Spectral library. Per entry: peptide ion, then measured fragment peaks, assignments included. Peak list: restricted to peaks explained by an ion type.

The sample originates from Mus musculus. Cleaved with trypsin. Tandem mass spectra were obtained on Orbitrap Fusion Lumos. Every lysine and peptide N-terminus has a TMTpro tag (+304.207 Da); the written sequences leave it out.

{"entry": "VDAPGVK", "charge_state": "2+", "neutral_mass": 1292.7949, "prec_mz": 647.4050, "peaks": [[155.08, 1, "int PG"], [254.15, 1, "int PGV"], [305.21, 23, "tag ion"], [376.29, 19, "a1"], [404.28, 33, "b1"], [451.32, 45, "y1"], [519.31, 85, "b2"], [550.39, 8, "y2"], [562.35, 10, "a3"], [590.35, 51, "b3"], [607.41, 11, "y3"], [686.45, 2, "y4-H2O"], [687.40, 2, "b4"], [704.46, 100, "y4"], [744.42, 13, "b5"], [775.50, 51, "y5"], [815.49, 8, "a6"], [843.49, 16, "b6"], [890.53, 22, "y6"]]}
Estimated probability: 0.99